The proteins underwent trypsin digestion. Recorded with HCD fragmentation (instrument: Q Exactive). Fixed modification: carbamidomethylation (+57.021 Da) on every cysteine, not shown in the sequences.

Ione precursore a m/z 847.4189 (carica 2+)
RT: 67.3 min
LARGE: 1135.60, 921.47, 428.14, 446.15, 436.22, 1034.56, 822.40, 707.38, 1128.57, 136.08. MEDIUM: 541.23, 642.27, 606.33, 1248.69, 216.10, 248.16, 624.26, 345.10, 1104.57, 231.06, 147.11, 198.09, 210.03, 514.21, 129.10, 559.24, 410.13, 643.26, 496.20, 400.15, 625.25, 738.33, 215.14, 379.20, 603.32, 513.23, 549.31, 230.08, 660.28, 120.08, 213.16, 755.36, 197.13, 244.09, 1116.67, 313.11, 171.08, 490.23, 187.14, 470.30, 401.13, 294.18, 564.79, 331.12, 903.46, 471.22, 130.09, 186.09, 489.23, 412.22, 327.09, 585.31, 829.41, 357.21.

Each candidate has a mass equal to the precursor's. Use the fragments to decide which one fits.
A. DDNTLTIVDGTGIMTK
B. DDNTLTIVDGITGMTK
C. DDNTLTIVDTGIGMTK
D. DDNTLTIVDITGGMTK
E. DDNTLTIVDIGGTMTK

The answer is DDNTLTIVDTGIGMTK, option C. Matched b and y ions per candidate: 15 for A, 15 for B, 17 for C, 15 for D and 14 for E.

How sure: near certain
Fragment annotation: y11 at 1135.60; y9 at 921.47; b4-H2O at 428.14; b4 at 446.15; y4 at 436.22; y10 at 1034.56; y8 at 822.40; y7 at 707.38; b5-H2O at 541.23; b6-H2O at 642.27; y6 at 606.33; y12 at 1248.69; internal NT at 216.10; y2 at 248.16; b3 at 345.10; b2 at 231.06; y1 at 147.11; internal NT-H2O at 198.09; y1-H2O at 129.10; b5 at 559.24; b6-NH3 at 643.26; internal TL at 215.14; y3 at 379.20; y5 at 549.31; internal DN at 230.08; b6 at 660.28; internal IV at 213.16; b7-H2O at 755.36; internal TL-H2O at 197.13; internal DNT-H2O at 313.11; internal TL-CO at 187.14; internal DNT at 331.12; y9-H2O at 903.46; y1-NH3 at 130.09; b3-H2O at 327.09